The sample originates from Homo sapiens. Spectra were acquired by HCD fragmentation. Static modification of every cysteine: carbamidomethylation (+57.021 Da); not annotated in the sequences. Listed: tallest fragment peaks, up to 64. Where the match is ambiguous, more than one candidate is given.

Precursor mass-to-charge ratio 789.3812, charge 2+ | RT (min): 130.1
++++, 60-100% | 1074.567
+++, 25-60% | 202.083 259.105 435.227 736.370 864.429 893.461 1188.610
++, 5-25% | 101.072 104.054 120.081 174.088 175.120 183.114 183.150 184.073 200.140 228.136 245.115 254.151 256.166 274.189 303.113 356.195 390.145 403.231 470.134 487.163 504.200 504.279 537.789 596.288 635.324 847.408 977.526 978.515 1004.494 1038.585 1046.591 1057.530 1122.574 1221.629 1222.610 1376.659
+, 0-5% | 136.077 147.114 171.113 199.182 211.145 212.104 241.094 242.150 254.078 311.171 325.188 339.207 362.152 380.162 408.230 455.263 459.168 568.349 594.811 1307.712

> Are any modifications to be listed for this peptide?
No, none to report.

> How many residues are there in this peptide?
The peptide has 14 residues.

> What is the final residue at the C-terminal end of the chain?
That is arginine (R).

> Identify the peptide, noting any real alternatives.
NSGMNPIQTMTEVR (99%)

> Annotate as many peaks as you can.
  101.072 Q immonium
  104.054 M immonium
  174.088 a2
  175.120 y1
  183.150 int(PI-28)
  184.073 b2-18
  202.083 b2
  211.145 int(PI)
  212.104 int(NP)
  241.094 b3-18
  242.150 int(IQ)
  259.105 b3
  274.189 y2
  303.113 int(GMN)
  325.188 int(NPI)
  339.207 int(PIQ)
  362.152 a4
  390.145 b4
  403.231 y3
  487.163 b5-17
  504.279 y4
  537.789 y9^2+
  594.811 y10^2+
  635.324 y5
  736.370 y6
  847.408 y7-17
  864.429 y7
  977.526 y8
  1057.530 y9-17
  1074.567 y9
  1188.610 y10
  1376.659 y12

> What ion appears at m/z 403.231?
At m/z 403.231: y3, corresponding to the last 3 residues (EVR), charge 1+.

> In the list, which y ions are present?
y1, y2, y3, y4, y5, y6, y7, y8, y9, y10 and y12.